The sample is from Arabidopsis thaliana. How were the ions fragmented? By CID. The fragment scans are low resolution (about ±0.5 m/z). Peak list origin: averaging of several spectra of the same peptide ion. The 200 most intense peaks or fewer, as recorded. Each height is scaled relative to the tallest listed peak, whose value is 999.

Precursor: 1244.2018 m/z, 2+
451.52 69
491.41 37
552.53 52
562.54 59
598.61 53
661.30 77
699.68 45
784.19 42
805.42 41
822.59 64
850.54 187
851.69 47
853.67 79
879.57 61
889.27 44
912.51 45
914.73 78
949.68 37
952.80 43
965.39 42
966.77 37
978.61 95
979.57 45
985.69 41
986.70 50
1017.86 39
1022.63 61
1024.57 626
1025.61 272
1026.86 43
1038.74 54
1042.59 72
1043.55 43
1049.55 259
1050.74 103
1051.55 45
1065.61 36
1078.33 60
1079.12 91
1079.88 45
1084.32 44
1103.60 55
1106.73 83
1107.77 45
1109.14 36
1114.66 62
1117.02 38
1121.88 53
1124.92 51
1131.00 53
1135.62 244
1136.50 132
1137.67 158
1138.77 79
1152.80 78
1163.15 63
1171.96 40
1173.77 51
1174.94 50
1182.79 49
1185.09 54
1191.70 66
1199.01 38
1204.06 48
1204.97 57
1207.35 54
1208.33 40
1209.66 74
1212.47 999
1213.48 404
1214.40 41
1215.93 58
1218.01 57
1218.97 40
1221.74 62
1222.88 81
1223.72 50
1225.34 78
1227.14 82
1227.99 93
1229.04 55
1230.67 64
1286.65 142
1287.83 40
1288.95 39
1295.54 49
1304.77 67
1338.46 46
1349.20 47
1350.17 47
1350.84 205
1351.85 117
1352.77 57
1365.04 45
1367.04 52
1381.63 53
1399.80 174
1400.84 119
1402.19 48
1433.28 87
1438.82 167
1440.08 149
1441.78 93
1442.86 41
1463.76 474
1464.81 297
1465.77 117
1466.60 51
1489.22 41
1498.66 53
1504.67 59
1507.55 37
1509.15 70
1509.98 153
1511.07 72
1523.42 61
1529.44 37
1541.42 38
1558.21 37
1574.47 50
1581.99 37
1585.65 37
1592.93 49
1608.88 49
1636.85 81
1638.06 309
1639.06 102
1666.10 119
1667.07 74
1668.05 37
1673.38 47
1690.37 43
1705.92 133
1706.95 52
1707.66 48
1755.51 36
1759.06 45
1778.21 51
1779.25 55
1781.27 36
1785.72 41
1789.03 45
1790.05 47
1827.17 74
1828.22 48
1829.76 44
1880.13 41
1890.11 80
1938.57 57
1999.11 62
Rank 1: [+304.2054]-WAM[+15.9949]LGVAGMLLPEVFTK[+304.2054]
P(correct): 80%
Other contenders: [+304.2054]-W[+15.9949]AMLGVAGMLLPEVFTK[+304.2054], probability 15%
Positional isomers that this scan does not fully resolve.
From protein: Chlorophyll a-b binding protein 4, chloroplastic (LHCA4, P27521)
Protein positions: 102-118
Protein's organism: Arabidopsis thaliana
Peak identities (best match): 1024.57 = y6, 1463.76 = b11, 1464.81 = b11 13C, 1025.61 = y6 13C, 1049.55 = b7, 1350.84 = b10, 1438.82 = y10, 1137.67 = y7, 1509.98 = y11, 1666.10 = y13, 1351.85 = b10 13C, 1050.74 = b7 13C, 978.61 = b6, 1106.73 = b8, 1138.77 = y7 13C, 1209.66 = a9, 1667.07 = y13 13C, 1511.07 = y11 13C, 879.57 = b5, 1608.88 = y12, 1790.05 = b14 13C, 979.57 = b6 13C, 1107.77 = b8 13C, 1789.03 = b14, 491.41 = b1